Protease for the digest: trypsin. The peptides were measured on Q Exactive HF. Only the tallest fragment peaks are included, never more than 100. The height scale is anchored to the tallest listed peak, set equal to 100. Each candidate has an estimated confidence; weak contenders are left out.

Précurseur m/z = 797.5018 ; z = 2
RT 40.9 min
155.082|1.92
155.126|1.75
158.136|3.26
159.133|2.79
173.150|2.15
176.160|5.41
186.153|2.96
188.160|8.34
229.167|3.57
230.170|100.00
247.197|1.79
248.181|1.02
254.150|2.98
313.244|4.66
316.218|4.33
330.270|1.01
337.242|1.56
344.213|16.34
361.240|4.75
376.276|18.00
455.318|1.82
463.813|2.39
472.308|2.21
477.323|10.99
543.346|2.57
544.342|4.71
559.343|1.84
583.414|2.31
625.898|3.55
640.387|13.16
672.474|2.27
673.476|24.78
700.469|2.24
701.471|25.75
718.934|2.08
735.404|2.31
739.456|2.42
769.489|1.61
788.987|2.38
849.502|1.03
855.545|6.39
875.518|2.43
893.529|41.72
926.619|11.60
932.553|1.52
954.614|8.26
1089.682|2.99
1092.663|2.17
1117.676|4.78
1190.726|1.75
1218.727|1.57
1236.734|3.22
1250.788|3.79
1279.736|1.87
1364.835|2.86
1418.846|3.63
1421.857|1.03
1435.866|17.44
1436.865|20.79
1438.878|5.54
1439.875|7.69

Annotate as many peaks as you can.
y1 +K[TMT6plex] at 376.28; y2 +T at 477.32; y3 +Y at 640.39; y4 +V at 739.46; y6 +PG at 893.53; y7 +K[TMT6plex] at 1250.79; y7²⁺ at 625.90; b1 +[TMT6plex]-N at 344.21; b2 +K[TMT6plex] at 701.47; b4 +PG at 855.55; b5 +V at 954.61; b6 +Y at 1117.68; b6²⁺ at 559.34; b7 +T at 1218.73; y6-H2O at 875.52; a1 at 316.22; a2 at 673.48; a5 at 926.62; a6 at 1089.68; a7 at 1190.73; precursor-NH3²⁺ at 788.99; int(PG) at 155.08; int(PGV) at 254.15; int(K[TMT6plex]P) at 455.32; tag ion at 230.17

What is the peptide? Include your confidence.
[TMT6plex]-NK[TMT6plex]PGVYTK[TMT6plex], 0.99

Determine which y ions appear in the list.
y1, y2, y3, y4, y6 and y7.

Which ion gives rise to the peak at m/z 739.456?
The peak at m/z 739.456 is assigned to y4, which represents the last 4 residues (VYTK), charge 1+.

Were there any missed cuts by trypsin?
No.

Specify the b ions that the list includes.
b1, b2, b4, b5, b6 and b7.